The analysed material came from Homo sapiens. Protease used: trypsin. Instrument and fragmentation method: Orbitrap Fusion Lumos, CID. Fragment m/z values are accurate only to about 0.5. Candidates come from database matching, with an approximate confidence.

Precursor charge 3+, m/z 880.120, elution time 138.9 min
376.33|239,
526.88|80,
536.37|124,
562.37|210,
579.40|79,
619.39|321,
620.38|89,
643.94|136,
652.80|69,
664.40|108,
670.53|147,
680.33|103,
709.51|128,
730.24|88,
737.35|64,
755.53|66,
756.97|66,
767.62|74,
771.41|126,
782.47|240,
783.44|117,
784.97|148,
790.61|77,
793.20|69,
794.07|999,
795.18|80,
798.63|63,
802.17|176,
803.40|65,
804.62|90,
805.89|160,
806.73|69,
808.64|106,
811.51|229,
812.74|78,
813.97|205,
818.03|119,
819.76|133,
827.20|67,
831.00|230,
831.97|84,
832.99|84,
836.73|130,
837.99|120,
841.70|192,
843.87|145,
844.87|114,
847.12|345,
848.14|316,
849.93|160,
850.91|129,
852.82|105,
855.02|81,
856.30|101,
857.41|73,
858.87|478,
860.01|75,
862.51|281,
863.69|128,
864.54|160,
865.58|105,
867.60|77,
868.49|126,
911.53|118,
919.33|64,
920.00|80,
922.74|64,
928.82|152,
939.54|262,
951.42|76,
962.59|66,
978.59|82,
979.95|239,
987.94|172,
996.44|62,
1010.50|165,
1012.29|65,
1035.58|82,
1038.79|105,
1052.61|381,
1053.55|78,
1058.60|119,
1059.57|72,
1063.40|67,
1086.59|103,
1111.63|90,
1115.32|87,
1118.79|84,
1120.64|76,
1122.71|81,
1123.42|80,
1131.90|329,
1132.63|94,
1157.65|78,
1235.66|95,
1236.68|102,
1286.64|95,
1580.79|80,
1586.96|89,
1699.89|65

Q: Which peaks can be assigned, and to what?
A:
376.33,y1
536.37,y2
664.40,y3
811.51,y4
939.54,y5
1052.61,y6
526.88,y6 2+
670.53,b4
771.41,b5
1086.59,b8
1157.65,b9
579.40,b9 2+
1286.64,b10
643.94,b10 2+
1586.96,b13
794.07,b13 2+
1699.89,b14
987.94,b16 2+
1131.90,b18 2+
1035.58,y6-NH3
784.97,b13-H2O 2+
841.70,y12 2+ or b14-H2O 2+
1053.55,y6 isotope

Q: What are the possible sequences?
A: [TMT6plex]-VEVITGEEAESNVLQM[Oxidation]QC[Carbamidomethyl]K[TMT6plex]
Match confidence: very strong

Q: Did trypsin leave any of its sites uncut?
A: Missed sites: 0.

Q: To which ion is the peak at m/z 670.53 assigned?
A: m/z 670.53, ion b4, the first 4 residues (VEVI), charge 1+.